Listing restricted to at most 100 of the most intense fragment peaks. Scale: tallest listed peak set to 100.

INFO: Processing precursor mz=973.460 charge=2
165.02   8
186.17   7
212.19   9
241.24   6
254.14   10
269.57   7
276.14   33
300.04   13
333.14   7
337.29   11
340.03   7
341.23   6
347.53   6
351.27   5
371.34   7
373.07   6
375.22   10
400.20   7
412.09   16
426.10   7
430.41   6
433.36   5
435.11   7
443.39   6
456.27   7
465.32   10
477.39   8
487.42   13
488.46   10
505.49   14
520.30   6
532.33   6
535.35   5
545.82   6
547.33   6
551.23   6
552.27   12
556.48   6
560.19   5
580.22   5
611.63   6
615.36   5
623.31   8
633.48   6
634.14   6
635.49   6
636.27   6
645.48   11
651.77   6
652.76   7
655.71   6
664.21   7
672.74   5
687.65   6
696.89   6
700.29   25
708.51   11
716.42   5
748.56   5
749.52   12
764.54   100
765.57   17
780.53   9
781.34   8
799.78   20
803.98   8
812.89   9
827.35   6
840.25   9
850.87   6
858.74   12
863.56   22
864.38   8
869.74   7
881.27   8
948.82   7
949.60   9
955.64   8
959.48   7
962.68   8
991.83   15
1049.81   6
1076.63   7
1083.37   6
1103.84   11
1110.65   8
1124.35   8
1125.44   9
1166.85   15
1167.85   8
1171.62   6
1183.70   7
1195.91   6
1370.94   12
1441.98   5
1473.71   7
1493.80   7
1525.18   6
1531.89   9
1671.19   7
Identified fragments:
764.54	y7
276.14	b2
863.56	y8
765.57	y7+i
1166.85	y11
505.49	b5
487.42	b5-H2O
1370.94	y13
552.27	y5
465.32	y4
780.53	b8
962.68	y9
1167.85	y11+i
477.39	a5
864.38	y8+i
633.48	b7
347.53	b3
615.36	b7-H2O
351.27	y3
535.35	y5-NH3
1441.98	y14
Rank 1: FQASAAGFGFVVPDSNM[Oxidation]GK
ID confidence: 0.99
Close rivals: -
Calculated mass: 1944.9040 Da
Measured neutral mass: 1944.905 Da
Order not shown by the fragments: F1-Q2, S4-A5, G9-F10, P13-D14, M17-K19

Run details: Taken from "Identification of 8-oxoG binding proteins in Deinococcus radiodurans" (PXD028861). Biological source: Deinococcus radiodurans R1 = ATCC 13939 = DSM 20539. The peptides come from proteins digested with trypsin. Acquired with HCD fragmentation. Expect fragment mass errors of up to 0.5 m/z.